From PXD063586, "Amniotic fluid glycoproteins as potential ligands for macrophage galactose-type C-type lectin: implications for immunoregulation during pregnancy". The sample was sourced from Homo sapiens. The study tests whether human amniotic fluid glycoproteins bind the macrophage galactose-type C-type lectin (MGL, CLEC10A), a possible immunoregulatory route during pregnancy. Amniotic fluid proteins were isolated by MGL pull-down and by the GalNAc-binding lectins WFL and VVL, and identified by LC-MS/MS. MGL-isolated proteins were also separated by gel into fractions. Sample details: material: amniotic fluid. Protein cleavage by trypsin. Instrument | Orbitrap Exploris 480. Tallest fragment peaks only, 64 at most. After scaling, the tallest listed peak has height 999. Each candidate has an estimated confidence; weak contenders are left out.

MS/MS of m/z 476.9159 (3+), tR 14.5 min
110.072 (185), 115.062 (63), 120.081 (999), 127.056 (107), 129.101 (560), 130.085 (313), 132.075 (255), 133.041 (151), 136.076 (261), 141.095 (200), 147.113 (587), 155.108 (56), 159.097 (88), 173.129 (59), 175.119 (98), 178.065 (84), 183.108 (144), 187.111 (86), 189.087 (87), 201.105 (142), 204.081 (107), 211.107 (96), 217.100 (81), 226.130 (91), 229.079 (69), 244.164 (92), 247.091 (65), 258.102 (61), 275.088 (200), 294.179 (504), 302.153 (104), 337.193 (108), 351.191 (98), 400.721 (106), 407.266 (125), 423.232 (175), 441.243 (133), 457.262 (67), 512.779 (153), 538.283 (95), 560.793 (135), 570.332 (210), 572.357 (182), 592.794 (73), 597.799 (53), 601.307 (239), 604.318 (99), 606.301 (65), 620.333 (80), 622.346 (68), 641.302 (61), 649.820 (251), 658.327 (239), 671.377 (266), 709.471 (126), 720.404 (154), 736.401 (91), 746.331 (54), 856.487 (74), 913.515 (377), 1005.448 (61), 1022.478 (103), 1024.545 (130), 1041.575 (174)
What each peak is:
* 120.081 = imm(F)
* 147.113 = y1
* 294.179 = y2
* 913.515 = y7
* 130.085 = y1-NH3
* 671.377 = y5
* 136.076 = imm(Y)
* 649.820 = y10-NH3++
* 658.327 = y10++
* 601.307 = y9++
* 570.332 = y4
* 1041.575 = y8
* 512.779 = y8-NH3++
* 1024.545 = y8-NH3
* 407.266 = y3
* 1022.478 = b8
* 211.107 = b2-NH3
* 856.487 = y6
* 592.794 = y9-NH3++
* 457.262 = y7++
* 1005.448 = b8-NH3
Peptide call: INC(+57.02)QGK(+57.02)TYLFK
Confidence in the match: high
Competing matches: none
PTMs: carbamidomethylation on C3 and carbamidomethylation on K6; Elemental formula: C64H101N17O18S; Precursor error: +1.9 ppm; Explained intensity: 51%; Bond coverage: 10 of 10; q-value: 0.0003; Source protein: Vitronectin (VTN, P04004); Residues: 213-223; Organism: Homo sapiens; Residues whose order the peaks leave open: none